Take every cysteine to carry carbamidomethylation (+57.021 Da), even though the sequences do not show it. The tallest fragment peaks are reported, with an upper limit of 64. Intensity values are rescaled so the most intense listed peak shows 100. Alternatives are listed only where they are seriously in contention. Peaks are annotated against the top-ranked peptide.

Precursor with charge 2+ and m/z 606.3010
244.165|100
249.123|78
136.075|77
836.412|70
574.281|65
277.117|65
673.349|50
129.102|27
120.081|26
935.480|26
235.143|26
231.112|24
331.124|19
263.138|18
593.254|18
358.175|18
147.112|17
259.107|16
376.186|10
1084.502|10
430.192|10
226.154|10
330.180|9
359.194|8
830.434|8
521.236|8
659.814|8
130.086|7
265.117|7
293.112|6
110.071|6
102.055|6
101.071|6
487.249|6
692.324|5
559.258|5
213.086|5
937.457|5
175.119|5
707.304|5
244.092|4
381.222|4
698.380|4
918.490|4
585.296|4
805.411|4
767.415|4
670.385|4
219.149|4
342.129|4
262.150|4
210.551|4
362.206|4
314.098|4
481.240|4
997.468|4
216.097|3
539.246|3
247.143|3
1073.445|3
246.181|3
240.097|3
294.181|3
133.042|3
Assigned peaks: 147.112 -> y1; 244.165 -> y2; 359.194 -> y3; 487.249 -> y4; 574.281 -> y5; 673.349 -> y6; 836.412 -> y7; 935.480 -> y8; 277.117 -> b2; 376.186 -> b3; 539.246 -> b4; 129.102 -> y1-H2O; 130.086 -> y1-NH3; 226.154 -> y2-H2O; 259.107 -> b2-H2O; 358.175 -> b3-H2O; 521.236 -> b4-H2O; 102.055 -> a1; 249.123 -> a2; 213.086 -> internal DP; 216.097 -> internal SQ; 219.149 -> internal FV-CO; 235.143 -> internal VY-CO; 244.092 -> internal QD; 247.143 -> internal FV; 263.138 -> internal VY; 331.124 -> internal SQD; 362.206 -> internal VYV; 430.192 -> internal VSQD; 101.071 -> Q immonium; 120.081 -> F immonium; 136.075 -> Y immonium
Interpretation: EFVYVSQDPK (99%)
Modifications: none
Theoretical neutral mass: 1210.5870 Da
Precursor error: +0.4 ppm
Explained intensity: 81%
Bonds covered: 8 of 9
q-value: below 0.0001
Source protein: Trifunctional enzyme subunit beta, mitochondrial (LOC116287320, A0A6P8HB05)
Location: 340-349
Precursor neutral mass: 1210.587 Da

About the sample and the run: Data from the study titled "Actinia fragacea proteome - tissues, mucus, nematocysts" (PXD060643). The specimen is from Actinia fragacea. Sample details: material: nematocysts; extract: SDT buffer protein extract, trypsin digest. Peptides were generated by digestion with trypsin. Instrument for these spectra: Q Exactive HF.